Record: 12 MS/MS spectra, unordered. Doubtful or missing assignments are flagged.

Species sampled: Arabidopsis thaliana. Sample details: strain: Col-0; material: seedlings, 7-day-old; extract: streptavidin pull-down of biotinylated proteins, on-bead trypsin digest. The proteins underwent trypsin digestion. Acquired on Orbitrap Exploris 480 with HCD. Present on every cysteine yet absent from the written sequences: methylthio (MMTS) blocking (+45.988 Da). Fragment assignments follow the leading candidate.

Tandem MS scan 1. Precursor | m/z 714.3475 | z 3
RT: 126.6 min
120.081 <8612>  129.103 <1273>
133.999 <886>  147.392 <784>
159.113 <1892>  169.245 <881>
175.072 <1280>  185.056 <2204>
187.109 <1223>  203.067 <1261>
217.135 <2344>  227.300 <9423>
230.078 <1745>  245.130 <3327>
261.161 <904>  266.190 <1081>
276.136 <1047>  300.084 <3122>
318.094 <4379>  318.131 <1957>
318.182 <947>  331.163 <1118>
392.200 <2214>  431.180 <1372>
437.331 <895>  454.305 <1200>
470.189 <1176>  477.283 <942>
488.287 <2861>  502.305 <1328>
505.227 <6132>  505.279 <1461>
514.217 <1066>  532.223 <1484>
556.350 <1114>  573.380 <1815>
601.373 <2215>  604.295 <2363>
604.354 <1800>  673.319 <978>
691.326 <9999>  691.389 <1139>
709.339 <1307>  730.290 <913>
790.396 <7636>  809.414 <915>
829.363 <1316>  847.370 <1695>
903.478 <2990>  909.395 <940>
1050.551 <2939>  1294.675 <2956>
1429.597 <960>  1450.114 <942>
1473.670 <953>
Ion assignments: {"imm(F)": 120.081, "y1-H2O": 129.103, "internal VS-CO": 159.113, "a2": 175.072, "b2-H2O": 185.056, "internal VS": 187.109, "b2": 203.067, "internal PF-CO": 217.135, "internal PF": 245.130, "internal FL": 261.161, "b3-H2O": 300.084, "b3": 318.094, "internal TTD": 318.131, "y3": 331.163, "internal PFF": 392.200, "b4": 431.180, "y5": 505.227, "internal PFFL": 505.279, "b5-H2O": 514.217, "b5": 532.223, "y6": 604.295, "internal PFFLV": 604.354, "y7-H2O": 673.319, "y7": 691.326, "b7-H2O": 730.290, "y8": 790.396, "b8-H2O": 829.363, "b8": 847.370, "y9": 903.478, "y10": 1050.551, "y12": 1294.675}
Candidate peptides:
1. DSDLTTDVPFFLVSVSSDS(-h2o)K [40%]
2. DSDLTTDVPFFLVSVSSD(-h2o)SK [35%]
3. DSDLTTDVPFFLVSVSS(-h2o)DSK [5%]
4. DSDLTTDVPFFLVSVS(-h2o)SDSK [5%]
Neutral mass: 2140.021 Da

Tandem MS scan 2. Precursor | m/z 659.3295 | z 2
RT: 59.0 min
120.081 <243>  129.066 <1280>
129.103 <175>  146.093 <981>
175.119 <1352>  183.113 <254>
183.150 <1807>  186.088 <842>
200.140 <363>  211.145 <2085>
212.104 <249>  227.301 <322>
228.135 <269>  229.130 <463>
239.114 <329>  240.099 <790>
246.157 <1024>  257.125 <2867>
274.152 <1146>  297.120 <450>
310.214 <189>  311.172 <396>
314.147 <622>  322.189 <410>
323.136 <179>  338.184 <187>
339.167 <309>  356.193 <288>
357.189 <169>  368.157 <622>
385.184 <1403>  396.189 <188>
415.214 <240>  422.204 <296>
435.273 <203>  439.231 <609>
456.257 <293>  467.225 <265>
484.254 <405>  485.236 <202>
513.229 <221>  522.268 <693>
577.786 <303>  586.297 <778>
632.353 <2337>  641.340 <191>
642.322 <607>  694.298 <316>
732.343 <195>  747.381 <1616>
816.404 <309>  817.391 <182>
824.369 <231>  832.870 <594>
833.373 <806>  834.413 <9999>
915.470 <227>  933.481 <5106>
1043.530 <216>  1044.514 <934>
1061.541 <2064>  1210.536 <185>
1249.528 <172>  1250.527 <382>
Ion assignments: {"imm(F)": 120.081, "b2": 129.066, "y1": 175.119, "internal GQ": 186.088, "internal QV-CO": 200.140, "internal QV": 228.135, "a3": 229.130, "b3-H2O": 239.114, "b3-NH3": 240.099, "b3": 257.125, "internal GS(-h2o)AL": 311.172, "internal GQQ": 314.147, "y2": 322.189, "internal QQV": 356.193, "a4": 357.189, "b4-NH3": 368.157, "b4": 385.184, "y3": 435.273, "a5": 456.257, "b5-NH3": 467.225, "b5": 484.254, "y10-H2O++": 522.268, "y11-H2O++": 586.297, "y6": 632.353, "y7": 747.381, "y8-H2O": 816.404, "y8-NH3": 817.391, "y8": 834.413, "y9-H2O": 915.470, "y9": 933.481, "y10-H2O": 1043.530, "y10-NH3": 1044.514, "y10": 1061.541}
Candidate peptides:
1. AGQQVSDGS(-h2o)ALFR [85%]
2. something unlisted [15%]
Formula: C56H88N18O19
Theoretical neutral mass: 1316.6473 Da
Error: -2.2 ppm
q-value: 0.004
Neutral mass: 1316.644 Da
Stretches of unproven order: A1-G2, G8-A10

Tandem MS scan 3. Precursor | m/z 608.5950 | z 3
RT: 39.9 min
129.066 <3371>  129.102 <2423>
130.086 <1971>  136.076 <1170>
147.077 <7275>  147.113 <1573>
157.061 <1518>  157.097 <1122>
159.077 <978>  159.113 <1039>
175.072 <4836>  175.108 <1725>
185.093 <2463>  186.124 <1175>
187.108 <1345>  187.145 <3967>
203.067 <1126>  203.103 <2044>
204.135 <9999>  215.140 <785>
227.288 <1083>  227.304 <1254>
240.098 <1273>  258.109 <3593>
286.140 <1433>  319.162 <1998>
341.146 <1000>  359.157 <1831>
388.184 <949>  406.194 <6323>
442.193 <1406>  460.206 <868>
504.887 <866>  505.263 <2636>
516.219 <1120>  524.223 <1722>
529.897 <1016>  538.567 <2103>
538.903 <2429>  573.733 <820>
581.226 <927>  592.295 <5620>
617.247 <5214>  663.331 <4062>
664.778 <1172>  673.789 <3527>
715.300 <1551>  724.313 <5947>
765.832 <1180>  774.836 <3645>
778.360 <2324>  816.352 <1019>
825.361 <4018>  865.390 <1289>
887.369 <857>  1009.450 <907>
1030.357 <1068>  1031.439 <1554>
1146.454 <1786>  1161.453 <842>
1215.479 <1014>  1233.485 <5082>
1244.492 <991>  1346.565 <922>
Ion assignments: {"y1-H2O": 129.102, "y1-NH3": 130.086, "a2": 147.077, "y1": 147.113, "b2-H2O": 157.061, "internal AS": 159.077, "b2": 175.072, "internal TT-CO": 175.108, "internal TT-H2O": 185.093, "y2-H2O": 186.124, "y2-NH3": 187.108, "internal TI-CO": 187.145, "internal SD": 203.067, "internal TT": 203.103, "y2": 204.135, "internal TI": 215.140, "b3-H2O": 258.109, "y3": 319.162, "b4-H2O": 359.157, "y4-H2O": 388.184, "y4": 406.194, "b5-H2O": 460.206, "y5": 505.263, "y11++": 516.219, "y12++": 573.733, "y6": 592.295, "y13++": 617.247, "y7": 663.331, "y14-H2O++": 664.778, "y14++": 673.789, "y15++": 724.313, "y16-H2O++": 765.832, "y16++": 774.836, "y17-H2O++": 816.352, "y17++": 825.361, "y9": 887.369, "y12": 1146.454, "b12": 1161.453, "y13-H2O": 1215.479, "y13": 1233.485, "y14": 1346.565}
Candidate peptides:
1. SSTTTISDGSSDASVSDGK with a sodium ion in place of a proton (+21.982 Da) (unlocalised) [90%]
Neutral mass: 1822.763 Da

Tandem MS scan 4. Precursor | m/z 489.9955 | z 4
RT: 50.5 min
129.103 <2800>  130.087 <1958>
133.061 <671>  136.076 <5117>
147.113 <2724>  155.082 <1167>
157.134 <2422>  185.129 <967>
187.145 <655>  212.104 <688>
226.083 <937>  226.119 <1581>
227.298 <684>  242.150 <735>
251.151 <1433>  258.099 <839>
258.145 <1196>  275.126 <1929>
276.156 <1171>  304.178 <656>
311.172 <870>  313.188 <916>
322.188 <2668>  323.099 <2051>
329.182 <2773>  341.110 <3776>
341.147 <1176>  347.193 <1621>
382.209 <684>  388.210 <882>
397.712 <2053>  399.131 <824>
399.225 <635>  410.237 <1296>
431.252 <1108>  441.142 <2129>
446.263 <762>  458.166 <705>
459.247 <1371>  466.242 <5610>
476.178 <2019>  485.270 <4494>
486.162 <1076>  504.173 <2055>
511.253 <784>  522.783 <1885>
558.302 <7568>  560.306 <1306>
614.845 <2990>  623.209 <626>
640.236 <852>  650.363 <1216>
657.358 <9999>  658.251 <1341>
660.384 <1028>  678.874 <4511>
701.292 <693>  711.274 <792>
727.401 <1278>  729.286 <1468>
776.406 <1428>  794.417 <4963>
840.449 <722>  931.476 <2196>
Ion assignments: {"y1-H2O": 129.103, "y1-NH3": 130.087, "imm(Y)": 136.076, "y1": 147.113, "internal PG": 155.082, "internal AI-CO": 157.134, "internal AI": 185.129, "internal PN": 212.104, "b2-H2O": 226.083, "internal PGA": 226.119, "internal GAI": 242.150, "internal IH": 251.151, "y2-H2O": 258.145, "internal HH": 275.126, "y2": 276.156, "internal PNV": 311.172, "internal GAIA": 313.188, "internal AIH": 322.188, "b3-H2O": 323.099, "y6++": 329.182, "b3": 341.110, "y3": 347.193, "internal PNVA": 382.209, "internal IHH": 388.210, "y7++": 397.712, "y11+++": 410.237, "y4": 446.263, "internal AIHH": 459.247, "y8++": 466.242, "a4": 476.178, "y14+++": 485.270, "b4-H2O": 486.162, "b4": 504.173, "internal PNVAE": 511.253, "y9++": 522.783, "y10++": 558.302, "y5": 560.306, "y11++": 614.845, "b6-H2O": 640.236, "y12++": 650.363, "y6": 657.358, "b6": 658.251, "y13++": 678.874, "a7": 701.292, "b7-H2O": 711.274, "y14++": 727.401, "b7": 729.286, "y7-H2O": 776.406, "y7": 794.417, "y8": 931.476}
Candidate peptides:
1. DQN(-nh3)YPGAIAIHHPNVAEK [60%]
2. DQ(-nh3)NYPGAIAIHHPNVAEK [10%]
3. something unlisted [30%]
Neutral mass: 1955.953 Da

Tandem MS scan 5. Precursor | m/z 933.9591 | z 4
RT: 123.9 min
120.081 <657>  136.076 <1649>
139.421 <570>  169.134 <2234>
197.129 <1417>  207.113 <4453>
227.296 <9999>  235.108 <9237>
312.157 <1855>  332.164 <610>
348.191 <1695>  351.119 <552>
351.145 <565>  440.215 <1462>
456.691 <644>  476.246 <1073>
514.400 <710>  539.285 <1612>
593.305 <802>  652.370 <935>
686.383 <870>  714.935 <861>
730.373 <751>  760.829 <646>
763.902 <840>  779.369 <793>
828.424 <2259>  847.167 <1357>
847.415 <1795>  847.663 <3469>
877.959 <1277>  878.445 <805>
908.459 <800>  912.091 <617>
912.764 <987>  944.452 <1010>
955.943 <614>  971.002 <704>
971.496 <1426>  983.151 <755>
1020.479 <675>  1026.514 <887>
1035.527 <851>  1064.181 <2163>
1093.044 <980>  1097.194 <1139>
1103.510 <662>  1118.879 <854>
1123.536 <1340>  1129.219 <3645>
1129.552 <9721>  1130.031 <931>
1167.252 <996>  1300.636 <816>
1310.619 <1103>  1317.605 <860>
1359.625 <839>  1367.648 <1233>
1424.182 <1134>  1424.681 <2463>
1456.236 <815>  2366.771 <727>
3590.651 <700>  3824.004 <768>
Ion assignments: {"imm(Y)": 136.076, "a2": 207.113, "b2": 235.108, "internal PVD": 312.157, "b3": 348.191, "internal PVDQ": 440.215, "y5": 476.246, "internal PVDQV": 539.285, "y11++": 593.305, "internal PVDQVI": 652.370, "y7": 686.383, "y14++": 763.902, "y15++": 828.424, "y30++++": 847.167, "y30++++ iso1": 847.415, "y30++++ iso2": 847.663, "y16++": 877.959, "y24+++": 912.091, "y17++": 971.002, "y17++ iso1": 971.496, "y18-NH3++": 1026.514, "y30+++": 1129.219, "y30+++ iso1": 1129.552, "y12": 1300.636, "y23++": 1310.619, "y24++": 1367.648, "y25++": 1424.182, "y25++ iso1": 1424.681}
Candidate peptides:
1. AYIPVDQVINGEEVDQWVEILDNDRNPIQGGSK plus a sodium ion in place of a proton (+21.982 Da), site not determined [40%]
2. something unlisted [60%]
Neutral mass: 3731.807 Da

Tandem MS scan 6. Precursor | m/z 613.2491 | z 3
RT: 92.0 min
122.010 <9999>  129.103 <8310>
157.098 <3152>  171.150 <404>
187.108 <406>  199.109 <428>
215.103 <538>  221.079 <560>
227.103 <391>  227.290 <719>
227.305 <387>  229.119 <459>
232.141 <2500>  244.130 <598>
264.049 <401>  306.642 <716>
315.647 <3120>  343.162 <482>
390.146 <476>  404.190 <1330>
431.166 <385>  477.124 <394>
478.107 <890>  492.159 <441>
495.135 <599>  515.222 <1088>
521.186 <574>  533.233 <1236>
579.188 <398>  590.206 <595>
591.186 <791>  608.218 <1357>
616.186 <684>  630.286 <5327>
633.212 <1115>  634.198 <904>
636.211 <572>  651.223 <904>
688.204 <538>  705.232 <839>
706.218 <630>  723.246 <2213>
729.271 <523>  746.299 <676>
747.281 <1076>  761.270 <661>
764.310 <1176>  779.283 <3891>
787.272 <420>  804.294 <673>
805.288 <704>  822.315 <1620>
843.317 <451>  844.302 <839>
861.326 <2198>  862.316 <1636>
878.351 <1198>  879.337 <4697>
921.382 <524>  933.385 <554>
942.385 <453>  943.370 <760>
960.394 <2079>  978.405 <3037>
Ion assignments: {"a2": 129.103, "b2": 157.098, "internal VS": 187.108, "internal PE-CO": 199.109, "internal PE": 227.103, "y2": 232.141, "b3": 244.130, "internal CN": 264.049, "y6-H2O++": 306.642, "y6++": 315.647, "y7++": 390.146, "y4": 404.190, "y8-NH3++": 431.166, "y5-H2O": 515.222, "y5": 533.233, "y6": 630.286, "b7-H2O": 633.212, "b7-NH3": 634.198, "b7": 651.223, "b8-H2O": 746.299, "b8-NH3": 747.281, "y7-H2O": 761.270, "b8": 764.310, "y7": 779.283, "b9-H2O": 843.317, "b9-NH3": 844.302, "b9": 861.326, "y8": 878.351, "b10-H2O": 942.385, "b10-NH3": 943.370, "b10": 960.394}
Candidate peptides:
1. GVSGSCNID(-h2o)VVCPEGDGR [65%]
2. GVSGS(-h2o)CNIDVVCPEGDGR [20%]
3. something unlisted [15%]
Protein's organism: Achromobacter lyticus
Neutral mass: 1836.725 Da

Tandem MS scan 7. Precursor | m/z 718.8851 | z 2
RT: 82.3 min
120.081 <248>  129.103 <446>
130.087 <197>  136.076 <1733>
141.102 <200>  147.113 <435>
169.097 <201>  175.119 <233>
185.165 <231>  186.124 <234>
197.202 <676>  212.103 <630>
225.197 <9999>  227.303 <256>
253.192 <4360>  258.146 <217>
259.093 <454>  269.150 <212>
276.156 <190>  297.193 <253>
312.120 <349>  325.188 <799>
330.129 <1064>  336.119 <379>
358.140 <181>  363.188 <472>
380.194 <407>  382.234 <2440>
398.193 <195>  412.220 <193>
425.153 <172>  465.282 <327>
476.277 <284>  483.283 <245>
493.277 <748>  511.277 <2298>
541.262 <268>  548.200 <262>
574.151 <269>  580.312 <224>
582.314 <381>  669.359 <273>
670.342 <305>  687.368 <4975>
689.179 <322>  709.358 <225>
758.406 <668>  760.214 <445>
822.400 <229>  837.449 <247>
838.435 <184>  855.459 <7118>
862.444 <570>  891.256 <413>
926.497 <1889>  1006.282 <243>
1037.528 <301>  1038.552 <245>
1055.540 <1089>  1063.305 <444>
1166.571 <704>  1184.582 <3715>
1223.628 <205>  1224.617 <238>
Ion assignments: {"y1-H2O": 129.103, "y1-NH3": 130.087, "internal AP-CO": 141.102, "y1": 147.113, "internal AP": 169.097, "internal PN": 212.103, "a2": 225.197, "b2": 253.192, "y2-H2O": 258.146, "internal EE": 259.093, "y2": 276.156, "internal EEA-H2O": 312.120, "internal PNI": 325.188, "internal EEA": 330.129, "y3": 363.188, "internal PAPN": 380.194, "b3": 382.234, "internal PNIS": 412.220, "y4": 476.277, "a4": 483.283, "internal PAPNI": 493.277, "b4": 511.277, "internal PNISE": 541.262, "internal PAPNIS": 580.312, "b5": 582.314, "y6-H2O": 669.359, "y6-NH3": 670.342, "y6": 687.368, "y7": 758.406, "y8-H2O": 837.449, "y8-NH3": 838.435, "y8": 855.459, "y9": 926.497, "y10-H2O": 1037.528, "y10": 1055.540, "y11-H2O": 1166.571, "y11": 1184.582}
Candidate peptides:
1. (+26)-IIEEAPAPNISEK [85%]
2. something unlisted [15%]
Theoretical neutral mass: 1435.7559 Da
Error: -0.1 ppm
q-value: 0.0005
Neutral mass: 1435.756 Da
Stretches of unproven order: I1-I2, P8-N9

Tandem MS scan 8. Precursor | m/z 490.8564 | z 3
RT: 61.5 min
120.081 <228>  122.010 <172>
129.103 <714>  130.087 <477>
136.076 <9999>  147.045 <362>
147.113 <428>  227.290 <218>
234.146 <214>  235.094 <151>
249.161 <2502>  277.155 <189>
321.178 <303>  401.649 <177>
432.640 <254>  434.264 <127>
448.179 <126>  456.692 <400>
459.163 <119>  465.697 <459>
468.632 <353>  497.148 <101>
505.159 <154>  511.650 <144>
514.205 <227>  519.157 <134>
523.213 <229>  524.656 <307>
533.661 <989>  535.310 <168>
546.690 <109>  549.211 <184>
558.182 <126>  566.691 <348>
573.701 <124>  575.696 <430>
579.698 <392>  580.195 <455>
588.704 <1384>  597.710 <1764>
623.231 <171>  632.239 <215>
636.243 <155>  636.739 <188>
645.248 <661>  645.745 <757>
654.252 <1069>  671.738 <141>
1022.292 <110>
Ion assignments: {"y1-H2O": 129.103, "y1-NH3": 130.087, "imm(Y)": 136.076, "y1": 147.113, "y2": 234.146, "a2": 249.161, "b2": 277.155, "y3": 321.178, "y4": 434.264, "y8-H2O++": 456.692, "y8++": 465.697, "y9-H2O++": 514.205, "y9++": 523.213, "y5": 535.310, "y10-H2O++": 588.704, "y10++": 597.710, "y11-H2O++": 645.248, "y11-NH3++": 645.745, "y11++": 654.252}
Candidate peptides:
1. YICDNQDTISSK plus a calcium ion in place of two protons (+37.947 Da), site not determined [90%]
Protein's organism: Bos taurus
Neutral mass: 1469.547 Da

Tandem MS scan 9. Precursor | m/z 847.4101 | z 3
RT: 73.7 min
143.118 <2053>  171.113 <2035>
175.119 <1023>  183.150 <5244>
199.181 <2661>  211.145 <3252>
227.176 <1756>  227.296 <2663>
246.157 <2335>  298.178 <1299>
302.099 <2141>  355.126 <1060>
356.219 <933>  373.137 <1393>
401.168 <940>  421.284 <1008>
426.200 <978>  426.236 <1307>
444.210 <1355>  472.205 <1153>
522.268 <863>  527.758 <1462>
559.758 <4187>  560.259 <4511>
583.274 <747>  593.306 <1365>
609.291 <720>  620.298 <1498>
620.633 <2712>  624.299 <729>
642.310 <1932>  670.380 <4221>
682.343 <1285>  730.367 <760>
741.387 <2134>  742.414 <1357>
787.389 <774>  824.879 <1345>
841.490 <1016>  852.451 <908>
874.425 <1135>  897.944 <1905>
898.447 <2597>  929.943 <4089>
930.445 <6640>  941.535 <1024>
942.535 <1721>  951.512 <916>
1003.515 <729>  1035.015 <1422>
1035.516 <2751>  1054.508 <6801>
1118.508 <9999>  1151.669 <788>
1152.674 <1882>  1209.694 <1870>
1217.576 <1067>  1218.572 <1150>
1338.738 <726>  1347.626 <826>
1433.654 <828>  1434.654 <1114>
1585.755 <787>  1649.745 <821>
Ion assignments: {"a2": 143.118, "b2": 171.113, "y1": 175.119, "y2": 246.157, "internal PLS": 298.178, "internal N(deam)GE": 302.099, "internal AN(deam)GE": 373.137, "internal PLPL": 421.284, "internal PLSQ": 426.236, "a5": 444.210, "b5": 472.205, "y4": 522.268, "y10-CH4SO++": 527.758, "y10++": 559.758, "y10++ iso1": 560.259, "y5": 593.306, "y11++": 609.291, "internal PLSQSE": 642.310, "b7": 682.343, "y6": 730.367, "y7": 787.389, "y15++": 824.879, "y8": 874.425, "y17-CH4SO++": 897.944, "y17-CH4SO++ iso1": 898.447, "y17++": 929.943, "y17++ iso1": 930.445, "y19++": 1035.015, "y19++ iso1": 1035.516, "y10-CH4SO": 1054.508, "y10": 1118.508, "y11": 1217.576, "y11 iso1": 1218.572, "y13": 1433.654, "y13 iso1": 1434.654}
Candidate peptides:
1. VAN(deam)GEPLPLSQSEVPM(ox)SGHAFEAR [99%]
Formula: C109H170N30O38S
Theoretical neutral mass: 2539.2013 Da
Error: +2.8 ppm
Neutral mass: 2539.208 Da
Stretches of unproven order: V1-A2, N3-E5, P6-L7, P8-L9, S10-Q11, S12-E13, P15-M16, F21-E22

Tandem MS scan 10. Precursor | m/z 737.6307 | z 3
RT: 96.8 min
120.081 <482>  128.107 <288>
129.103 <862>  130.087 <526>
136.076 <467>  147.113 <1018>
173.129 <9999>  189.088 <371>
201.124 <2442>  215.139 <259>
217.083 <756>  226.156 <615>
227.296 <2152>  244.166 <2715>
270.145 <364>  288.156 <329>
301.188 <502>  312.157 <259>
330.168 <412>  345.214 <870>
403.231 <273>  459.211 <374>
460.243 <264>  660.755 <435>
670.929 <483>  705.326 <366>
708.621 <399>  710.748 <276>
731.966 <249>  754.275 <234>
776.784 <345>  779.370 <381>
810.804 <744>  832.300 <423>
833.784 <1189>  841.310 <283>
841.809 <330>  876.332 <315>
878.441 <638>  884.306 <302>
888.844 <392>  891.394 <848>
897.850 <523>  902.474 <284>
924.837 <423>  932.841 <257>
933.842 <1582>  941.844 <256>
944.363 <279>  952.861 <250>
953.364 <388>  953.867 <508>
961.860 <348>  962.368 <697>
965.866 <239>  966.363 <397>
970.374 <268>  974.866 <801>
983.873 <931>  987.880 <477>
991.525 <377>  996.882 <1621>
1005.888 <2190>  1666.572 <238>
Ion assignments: {"imm(F)": 120.081, "y1-H2O": 129.103, "y1-NH3": 130.087, "y1": 147.113, "a2": 173.129, "internal SE-CO": 189.088, "b2": 201.124, "internal SE": 217.083, "y2-H2O": 226.156, "y2": 244.166, "b3-H2O": 270.145, "b3": 288.156, "internal LSE-H2O": 312.157, "internal LSE": 330.168, "y3": 345.214, "y4": 460.243, "y17+++": 670.929, "y6": 705.326, "y18+++": 708.621, "y14-H2O++": 832.300, "y14++": 841.310, "y14++ iso1": 841.809, "y15-H2O++": 888.844, "y8": 891.394, "y15++": 897.850, "y16-H2O++": 953.364, "y16-H2O++ iso1": 953.867, "y16++": 962.368, "y17-H2O++": 996.882, "y17++": 1005.888}
Candidate peptides:
1. SLSELEMFTEDGENMDTPK and a calcium ion in place of two protons (+37.947 Da), position not fixed by the fragments [90%]
Neutral mass: 2209.870 Da

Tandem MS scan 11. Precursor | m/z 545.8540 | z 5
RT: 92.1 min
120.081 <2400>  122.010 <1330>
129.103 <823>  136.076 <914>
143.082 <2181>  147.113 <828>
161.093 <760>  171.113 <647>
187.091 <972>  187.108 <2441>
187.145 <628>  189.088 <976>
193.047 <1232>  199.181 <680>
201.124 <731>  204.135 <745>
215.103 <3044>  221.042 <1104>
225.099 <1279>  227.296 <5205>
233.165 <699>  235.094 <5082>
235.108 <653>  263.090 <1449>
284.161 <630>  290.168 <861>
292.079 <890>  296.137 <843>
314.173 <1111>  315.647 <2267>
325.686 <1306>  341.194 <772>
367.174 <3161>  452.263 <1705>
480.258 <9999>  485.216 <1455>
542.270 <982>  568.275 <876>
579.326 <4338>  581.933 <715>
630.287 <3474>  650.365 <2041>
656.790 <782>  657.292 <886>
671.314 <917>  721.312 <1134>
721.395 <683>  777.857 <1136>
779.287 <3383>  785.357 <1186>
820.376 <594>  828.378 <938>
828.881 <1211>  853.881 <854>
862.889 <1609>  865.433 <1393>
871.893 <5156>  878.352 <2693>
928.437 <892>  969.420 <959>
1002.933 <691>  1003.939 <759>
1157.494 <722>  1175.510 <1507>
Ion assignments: {"y1-H2O": 129.103, "internal AA": 143.082, "y1": 147.113, "internal ST-CO": 161.093, "internal VA": 171.113, "y2-NH3": 187.108, "internal ST": 189.088, "internal AC-CO": 193.047, "internal IS": 201.124, "y2": 204.135, "internal AC": 221.042, "b2": 225.099, "internal CI-CO": 235.094, "internal CI": 263.090, "b6++": 290.168, "internal AAC": 292.079, "b3": 296.137, "b7++": 325.686, "y3": 341.194, "b4": 367.174, "a5": 452.263, "b5": 480.258, "y8-H2O++": 485.216, "y5": 542.270, "b6": 579.326, "b7": 650.365, "y11++": 656.790, "y11++ iso1": 657.292, "y6": 671.314, "y12++": 721.312, "b8": 721.395, "y13++": 777.857, "y7": 785.357, "y14++": 828.378, "y14++ iso1": 828.881, "y15-H2O++": 862.889, "y15++": 871.893, "y16++": 928.437, "y8-H2O": 969.420, "y17++": 1002.933, "y10-H2O": 1157.494, "y10": 1175.510}
Candidate peptides:
1. HSAALVAACISTIEHSTW(ox)NESNHGK [70%]
2. something unlisted [30%]
Neutral mass: 2724.234 Da

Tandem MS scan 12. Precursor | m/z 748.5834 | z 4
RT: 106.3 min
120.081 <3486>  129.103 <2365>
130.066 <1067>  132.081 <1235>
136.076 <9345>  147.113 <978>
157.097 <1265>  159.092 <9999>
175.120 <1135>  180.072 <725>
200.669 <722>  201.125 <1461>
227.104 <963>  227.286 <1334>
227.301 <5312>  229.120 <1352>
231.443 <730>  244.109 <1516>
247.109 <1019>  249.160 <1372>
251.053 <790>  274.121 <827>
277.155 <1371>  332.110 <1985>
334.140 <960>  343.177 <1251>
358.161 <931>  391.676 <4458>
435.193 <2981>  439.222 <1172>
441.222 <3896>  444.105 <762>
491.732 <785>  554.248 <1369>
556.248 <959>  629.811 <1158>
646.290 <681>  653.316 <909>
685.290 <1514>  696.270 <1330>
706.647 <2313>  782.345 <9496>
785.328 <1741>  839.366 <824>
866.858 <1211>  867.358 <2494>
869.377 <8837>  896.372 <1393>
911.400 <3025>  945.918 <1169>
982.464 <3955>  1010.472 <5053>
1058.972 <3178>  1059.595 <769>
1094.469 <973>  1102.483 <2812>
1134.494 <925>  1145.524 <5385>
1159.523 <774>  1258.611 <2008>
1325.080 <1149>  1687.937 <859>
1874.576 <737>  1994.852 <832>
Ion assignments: {"imm(F)": 120.081, "a2": 129.103, "imm(Y)": 136.076, "b2": 157.097, "imm(W)": 159.092, "y1": 175.120, "internal IS": 201.125, "internal PE": 227.104, "internal GW": 244.109, "internal YI-CO": 249.160, "internal WS": 274.121, "internal YI": 277.155, "internal SDE": 332.110, "y5-H2O++": 334.140, "b3": 343.177, "internal DEI": 358.161, "y6++": 391.676, "y7++": 435.193, "y3": 441.222, "y8++": 491.732, "y4": 556.248, "y10++": 629.811, "y5": 685.290, "y17+++": 706.647, "y6": 782.345, "y7": 869.377, "y8": 982.464, "y18-NH3++": 1094.469, "y9": 1145.524, "y19++": 1159.523, "y10": 1258.611, "y22++": 1325.080}
Candidate peptides:
1. VGWSDEISPENGFQYIYLSPEDHER, carrying an aluminium ion in place of three protons (+23.958 Da) at an undetermined site [90%]
Neutral mass: 2990.304 Da